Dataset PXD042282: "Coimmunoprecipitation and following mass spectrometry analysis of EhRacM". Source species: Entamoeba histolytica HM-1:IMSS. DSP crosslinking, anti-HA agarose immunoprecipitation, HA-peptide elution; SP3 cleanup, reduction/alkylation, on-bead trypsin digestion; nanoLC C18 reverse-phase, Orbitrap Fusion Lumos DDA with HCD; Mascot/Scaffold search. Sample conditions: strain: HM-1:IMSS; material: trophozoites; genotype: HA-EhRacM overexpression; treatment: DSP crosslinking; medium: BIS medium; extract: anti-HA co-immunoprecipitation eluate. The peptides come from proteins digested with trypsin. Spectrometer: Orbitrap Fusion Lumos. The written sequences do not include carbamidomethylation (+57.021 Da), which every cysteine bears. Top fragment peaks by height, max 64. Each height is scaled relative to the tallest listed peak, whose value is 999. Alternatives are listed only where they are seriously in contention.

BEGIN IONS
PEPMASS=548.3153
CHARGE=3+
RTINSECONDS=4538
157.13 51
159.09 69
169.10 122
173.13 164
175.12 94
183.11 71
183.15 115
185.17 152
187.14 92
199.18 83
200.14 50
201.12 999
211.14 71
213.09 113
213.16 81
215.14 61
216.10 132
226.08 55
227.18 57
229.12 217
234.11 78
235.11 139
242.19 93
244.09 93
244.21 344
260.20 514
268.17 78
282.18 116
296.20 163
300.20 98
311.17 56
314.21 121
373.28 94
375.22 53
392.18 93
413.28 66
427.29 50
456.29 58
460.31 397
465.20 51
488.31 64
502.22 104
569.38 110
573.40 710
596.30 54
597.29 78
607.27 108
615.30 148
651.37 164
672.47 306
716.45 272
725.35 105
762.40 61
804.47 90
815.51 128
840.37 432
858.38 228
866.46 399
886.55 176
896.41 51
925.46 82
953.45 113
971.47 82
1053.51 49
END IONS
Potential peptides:
1. ENIKEEDLVLSILK | 99%
Mods: none | Chemical formula: C73H127N17O25 | Explained intensity: 43% | From protein: Ras guanine nucleotide exchange factor glfB-like C-terminal domain-containing protein (EHI_170370, C4M7K0) | Taxon: Entamoeba histolytica | Observed mass: 1641.924 Da
Peak assignments:
y_5: 573.40
y_2: 260.20
b_7-H2O: 840.37
y_4: 460.31
y_6: 672.47
b_7: 858.38
LSI-H2O internal: 296.20
a_2: 216.10
LSI internal: 314.21
b_8-H2O: 953.45
b_6-H2O: 725.35
KEED internal: 502.22
y_3: 373.28
b_2: 244.09
y_2-H2O: 242.19
y_3++: 187.14
b_8: 971.47
b_5-NH3: 597.29
LVLS internal: 413.28
b_2-H2O: 226.08
b_5-H2O: 596.30
LSIL internal: 427.29
b_9-NH3: 1053.51